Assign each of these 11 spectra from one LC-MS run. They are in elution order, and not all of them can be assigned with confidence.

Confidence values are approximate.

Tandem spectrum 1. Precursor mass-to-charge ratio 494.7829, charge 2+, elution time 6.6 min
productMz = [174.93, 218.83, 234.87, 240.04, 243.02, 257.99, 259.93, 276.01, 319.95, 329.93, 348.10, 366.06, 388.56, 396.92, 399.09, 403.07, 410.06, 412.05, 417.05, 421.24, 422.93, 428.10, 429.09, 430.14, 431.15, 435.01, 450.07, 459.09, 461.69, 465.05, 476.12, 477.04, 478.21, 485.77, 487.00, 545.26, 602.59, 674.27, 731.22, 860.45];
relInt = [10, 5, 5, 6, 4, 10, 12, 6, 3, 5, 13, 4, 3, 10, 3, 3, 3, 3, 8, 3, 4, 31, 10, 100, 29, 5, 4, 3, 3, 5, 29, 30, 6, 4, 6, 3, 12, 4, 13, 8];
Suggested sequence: KGESANVKR
Confidence in the match: 45%
Competing matches: KWLEERK (30%); KEGSANVKR (15%)
Interpreted peaks under the best match:
174.93 y1
674.27 y6
860.45 y8
485.77 precursor-H2O++

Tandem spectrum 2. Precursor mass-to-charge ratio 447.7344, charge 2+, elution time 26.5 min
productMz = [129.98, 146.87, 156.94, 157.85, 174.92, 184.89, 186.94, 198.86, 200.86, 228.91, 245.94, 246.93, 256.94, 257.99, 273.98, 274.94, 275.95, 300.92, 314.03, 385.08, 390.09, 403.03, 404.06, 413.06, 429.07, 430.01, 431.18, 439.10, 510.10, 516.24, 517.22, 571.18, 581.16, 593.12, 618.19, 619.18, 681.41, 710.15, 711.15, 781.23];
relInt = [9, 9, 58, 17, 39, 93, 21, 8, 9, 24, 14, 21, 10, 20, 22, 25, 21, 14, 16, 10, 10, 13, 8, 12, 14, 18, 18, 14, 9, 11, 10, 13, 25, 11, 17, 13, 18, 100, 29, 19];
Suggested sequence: LAEAAYEK
Confidence in the match: 99%
Modifications: none; Chemical formula: C40H63N9O14; Error: +5.4 ppm; Intensity explained: 49%; Cleavages seen: 6 of 7; Order not shown by the fragments: Y6-E7
Interpreted peaks:
146.87 y1
439.10 y3
510.10 y4
581.16 y5
710.15 y6
781.23 y7
184.89 b2
314.03 b3
385.08 b4
129.98 y1-NH3
257.99 y2-H2O
156.94 a2
711.15 y6 isotope

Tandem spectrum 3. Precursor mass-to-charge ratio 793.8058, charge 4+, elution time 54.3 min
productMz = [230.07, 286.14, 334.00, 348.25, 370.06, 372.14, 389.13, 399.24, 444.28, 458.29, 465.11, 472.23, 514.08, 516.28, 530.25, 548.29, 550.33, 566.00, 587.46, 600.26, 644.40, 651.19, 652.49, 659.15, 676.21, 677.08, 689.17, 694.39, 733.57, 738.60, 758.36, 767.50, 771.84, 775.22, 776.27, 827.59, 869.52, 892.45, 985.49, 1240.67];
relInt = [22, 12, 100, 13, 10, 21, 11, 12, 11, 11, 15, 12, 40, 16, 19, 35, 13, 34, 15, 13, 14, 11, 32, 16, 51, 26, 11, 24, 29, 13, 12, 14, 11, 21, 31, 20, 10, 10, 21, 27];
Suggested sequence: SMDMTQPEGEHSAHEGMEGM[+15.9949]DMSHAESAH
Confidence in the match: 55%
Competing matches: SMDMTQPEGEHSAHEGM[+15.9949]EGMDMSHAESAH (25%); SMDMTQPEGEHSAHEGMEGMDM[+15.9949]SHAESAH (5%)
Interpreted peaks under the best match:
514.08 y5
651.19 y6
659.15 y12++
985.49 y27+++
334.00 b3
465.11 b4
566.00 b5
694.39 b6
676.21 b6-H2O
869.52 y8 or y24+++
677.08 b6-H2O isotope

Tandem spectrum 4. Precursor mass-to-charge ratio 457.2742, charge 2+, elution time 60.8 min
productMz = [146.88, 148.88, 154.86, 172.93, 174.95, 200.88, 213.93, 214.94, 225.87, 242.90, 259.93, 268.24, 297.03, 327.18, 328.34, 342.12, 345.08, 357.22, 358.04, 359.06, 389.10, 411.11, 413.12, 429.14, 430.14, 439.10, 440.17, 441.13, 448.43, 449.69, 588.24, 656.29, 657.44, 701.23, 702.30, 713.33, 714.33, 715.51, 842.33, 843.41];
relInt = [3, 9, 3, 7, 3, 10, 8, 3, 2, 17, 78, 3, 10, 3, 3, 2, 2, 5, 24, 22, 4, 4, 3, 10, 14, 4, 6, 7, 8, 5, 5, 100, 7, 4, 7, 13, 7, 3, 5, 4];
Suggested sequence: IEDAKPIK
Confidence in the match: 98%
Modifications: none; Chemical formula: C41H72N10O13; Error: +6.4 ppm; Intensity explained: 32%; Cleavages seen: 6 of 7; Order not shown by the fragments: I1-E2
Interpreted peaks:
146.88 y1
259.93 y2
357.22 y3
242.90 b2
358.04 b3
429.14 b4
411.11 b4-H2O

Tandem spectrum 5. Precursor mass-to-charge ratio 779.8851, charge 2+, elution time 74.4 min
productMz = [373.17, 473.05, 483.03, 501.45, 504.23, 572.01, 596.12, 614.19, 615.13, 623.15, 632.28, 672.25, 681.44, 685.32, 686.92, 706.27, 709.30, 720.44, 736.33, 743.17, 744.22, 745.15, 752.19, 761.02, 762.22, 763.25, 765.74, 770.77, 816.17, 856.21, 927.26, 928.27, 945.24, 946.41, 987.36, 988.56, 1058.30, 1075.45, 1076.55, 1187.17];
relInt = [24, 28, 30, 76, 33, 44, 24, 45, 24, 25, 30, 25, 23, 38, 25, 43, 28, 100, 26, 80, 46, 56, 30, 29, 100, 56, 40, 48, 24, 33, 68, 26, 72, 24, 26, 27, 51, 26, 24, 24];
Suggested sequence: AAGGNNTSGSKGQNAPK
Confidence in the match: 50%
Interpreted peaks:
614.19 y6
709.30 y15++
770.77 precursor-H2O++
615.13 y6 isotope

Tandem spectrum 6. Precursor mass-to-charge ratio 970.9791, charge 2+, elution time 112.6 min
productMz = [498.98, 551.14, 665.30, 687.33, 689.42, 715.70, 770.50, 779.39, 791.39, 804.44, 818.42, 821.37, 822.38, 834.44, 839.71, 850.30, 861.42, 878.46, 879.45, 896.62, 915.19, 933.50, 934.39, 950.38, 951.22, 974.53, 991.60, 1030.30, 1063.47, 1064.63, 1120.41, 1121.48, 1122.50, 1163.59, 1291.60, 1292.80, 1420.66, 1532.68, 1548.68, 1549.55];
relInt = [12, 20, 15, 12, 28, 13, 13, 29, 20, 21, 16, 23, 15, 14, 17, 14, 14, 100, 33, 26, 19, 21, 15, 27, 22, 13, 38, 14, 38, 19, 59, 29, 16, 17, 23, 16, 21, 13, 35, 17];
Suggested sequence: [+42.0106]-SSMTTTDNKAFLNELAR
Confidence in the match: 60%
Interpreted peaks:
933.50 y8
934.39 y8 isotope

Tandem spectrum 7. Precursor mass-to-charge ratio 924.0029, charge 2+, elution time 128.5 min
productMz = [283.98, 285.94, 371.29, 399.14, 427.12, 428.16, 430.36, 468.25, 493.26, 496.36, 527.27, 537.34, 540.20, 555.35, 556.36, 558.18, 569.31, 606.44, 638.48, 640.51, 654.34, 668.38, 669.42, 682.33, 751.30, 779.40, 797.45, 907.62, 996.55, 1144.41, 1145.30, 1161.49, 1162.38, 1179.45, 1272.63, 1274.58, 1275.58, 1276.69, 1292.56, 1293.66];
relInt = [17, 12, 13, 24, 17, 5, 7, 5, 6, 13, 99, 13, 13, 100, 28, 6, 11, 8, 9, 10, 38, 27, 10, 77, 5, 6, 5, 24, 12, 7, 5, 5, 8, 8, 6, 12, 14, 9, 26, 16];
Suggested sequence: QTTDEYINTILPPLTK
Confidence in the match: 90%
Modifications: none; Chemical formula: C83H135N19O28; Error: +10.2 ppm; Intensity explained: 41%; Cleavages seen: 4 of 15; Order not shown by the fragments: Q1-E5, Y6-I7, N8-I10, P12-K16
Interpreted peaks:
555.35 y5
668.38 y6
996.55 y9
1272.63 y11
1179.45 b10
1292.56 b11
537.34 y5-H2O
558.18 b5-NH3
1161.49 b10-H2O
1162.38 b10-NH3
1274.58 b11-H2O
1275.58 b11-NH3
556.36 y5 isotope
669.42 y6 isotope
1276.69 b11-NH3 isotope
1293.66 b11 isotope

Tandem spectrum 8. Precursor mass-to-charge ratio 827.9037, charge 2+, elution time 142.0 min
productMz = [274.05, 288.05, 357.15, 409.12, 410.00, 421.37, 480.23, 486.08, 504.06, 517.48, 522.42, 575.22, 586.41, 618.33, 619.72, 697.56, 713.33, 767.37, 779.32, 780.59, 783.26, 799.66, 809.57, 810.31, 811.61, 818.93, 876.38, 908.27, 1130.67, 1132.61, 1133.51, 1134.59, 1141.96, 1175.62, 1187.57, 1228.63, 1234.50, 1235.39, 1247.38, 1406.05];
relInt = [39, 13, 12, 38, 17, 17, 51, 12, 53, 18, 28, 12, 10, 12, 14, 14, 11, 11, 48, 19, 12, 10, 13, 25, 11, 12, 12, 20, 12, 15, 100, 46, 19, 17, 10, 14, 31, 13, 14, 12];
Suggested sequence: FTGDTPEQWLASFR
Confidence in the match: 90%
Modifications: none; Chemical formula: C76H107N19O23; Error: +8.5 ppm; Intensity explained: 58%; Cleavages seen: 5 of 13; Order not shown by the fragments: F1-D4, P6-Q8, W9-L10, S12-R14
Interpreted peaks:
409.12 y3
480.23 y4
779.32 y6
1133.51 y9
1234.50 y10
421.37 b4
522.42 b5
876.38 b8
1175.62 b10
575.22 y5-H2O
288.05 b3-H2O
504.06 b5-H2O
1228.63 b11-H2O
818.93 precursor-H2O++
1134.59 y9 isotope
1235.39 y10 isotope

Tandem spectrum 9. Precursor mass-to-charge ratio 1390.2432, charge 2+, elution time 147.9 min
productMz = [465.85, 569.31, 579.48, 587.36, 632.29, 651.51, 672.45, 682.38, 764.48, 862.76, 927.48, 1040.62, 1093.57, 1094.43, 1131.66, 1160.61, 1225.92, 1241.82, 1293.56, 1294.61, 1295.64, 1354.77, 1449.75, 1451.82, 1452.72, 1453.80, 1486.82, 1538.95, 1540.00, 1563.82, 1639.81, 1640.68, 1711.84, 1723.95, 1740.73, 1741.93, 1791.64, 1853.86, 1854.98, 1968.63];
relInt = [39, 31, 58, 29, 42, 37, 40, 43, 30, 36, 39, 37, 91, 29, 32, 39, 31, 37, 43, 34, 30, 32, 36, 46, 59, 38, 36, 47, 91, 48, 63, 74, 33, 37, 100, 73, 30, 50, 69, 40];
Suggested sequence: ILPM[+15.9949]VQDILTTSGTSLTDINALAYGR
Confidence in the match: 90%
Modifications: oxidation on M4; Chemical formula: C121H203N31O41S; Error: +8.8 ppm; Intensity explained: 49%; Cleavages seen: 9 of 25; Order not shown by the fragments: I1-I8, G13-T14, S15-L16, T17-I19, N20-A21, L22-R26
Interpreted peaks:
579.48 y5
764.48 y7
1093.57 y10
1293.56 y12
1451.82 y14
1538.95 y15
1639.81 y16
1740.73 y17
1853.86 y18
927.48 y18++
1241.82 b11
1486.82 b14
632.29 y6-H2O
1094.43 y10 isotope
1294.61 y12 isotope
1640.68 y16 isotope
1854.98 y18 isotope

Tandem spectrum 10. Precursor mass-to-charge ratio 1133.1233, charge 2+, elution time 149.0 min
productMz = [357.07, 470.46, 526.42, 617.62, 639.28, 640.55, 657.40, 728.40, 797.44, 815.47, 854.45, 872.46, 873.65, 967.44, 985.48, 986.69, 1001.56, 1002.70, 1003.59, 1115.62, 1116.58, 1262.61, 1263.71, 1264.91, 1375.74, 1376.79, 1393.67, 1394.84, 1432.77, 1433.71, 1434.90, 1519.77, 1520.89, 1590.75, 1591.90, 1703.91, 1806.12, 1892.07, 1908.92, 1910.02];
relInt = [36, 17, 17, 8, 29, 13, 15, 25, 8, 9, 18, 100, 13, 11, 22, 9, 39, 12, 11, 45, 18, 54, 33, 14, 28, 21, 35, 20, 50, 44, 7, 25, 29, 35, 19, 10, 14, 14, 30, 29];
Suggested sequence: SYPITIASGLFNEPASFLPLK
Confidence in the match: 99%
Modifications: none; Chemical formula: C108H165N23O30; Error: +10.1 ppm; Intensity explained: 84%; Cleavages seen: 11 of 20; Order not shown by the fragments: S1-T5, P14-F17, P19-K21
Interpreted peaks:
357.07 y3
470.46 y4
872.46 y8
1001.56 y9
1115.62 y10
1262.61 y11
1375.74 y12
1432.77 y13
1519.77 y14
1590.75 y15
1703.91 y16
1393.67 b13
1908.92 b18
854.45 y8-H2O
657.40 b6-H2O
728.40 b7-H2O
815.47 b8-H2O
985.48 b10-H2O
873.65 y8 isotope
1002.70 y9 isotope
1116.58 y10 isotope
1263.71 y11 isotope
1376.79 y12 isotope
1394.84 b13 isotope
1433.71 y13 isotope
1520.89 y14 isotope
1591.90 y15 isotope
1910.02 b18 isotope

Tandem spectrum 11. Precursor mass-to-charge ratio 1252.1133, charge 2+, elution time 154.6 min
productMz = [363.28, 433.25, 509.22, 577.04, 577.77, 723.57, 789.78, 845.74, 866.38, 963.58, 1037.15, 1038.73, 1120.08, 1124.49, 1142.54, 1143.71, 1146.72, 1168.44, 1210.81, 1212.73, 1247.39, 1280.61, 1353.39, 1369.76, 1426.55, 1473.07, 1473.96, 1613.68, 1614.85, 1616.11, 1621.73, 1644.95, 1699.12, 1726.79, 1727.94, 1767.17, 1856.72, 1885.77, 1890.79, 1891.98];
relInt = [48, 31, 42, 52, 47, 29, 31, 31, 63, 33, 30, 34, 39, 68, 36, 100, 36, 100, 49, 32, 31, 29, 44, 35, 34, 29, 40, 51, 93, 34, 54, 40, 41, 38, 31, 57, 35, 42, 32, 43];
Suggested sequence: MTLSADGTIEDNIEFFAATIESK
Confidence in the match: 90%
Modifications: none; Chemical formula: C109H171N25O40S; Error: +11.4 ppm; Intensity explained: 22%; Cleavages seen: 8 of 22; Order not shown by the fragments: M1-S4, A5-T8, E10-D11, N12-I13, E14-F15, F16-A18, T19-I20, E21-K23
Interpreted peaks:
363.28 y3
577.04 y5
866.38 y8
1142.54 y10
1369.76 y12
1613.68 y14
1726.79 y15
433.25 b4
1727.94 y15 isotope

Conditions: Material from Escherichia coli was analysed. Sample details: material: cells. Protein cleavage by trypsin. Instrument: LTQ Orbitrap Elite (fragmentation by CID). Low-resolution MS/MS; allow 0.5 m/z on fragment masses.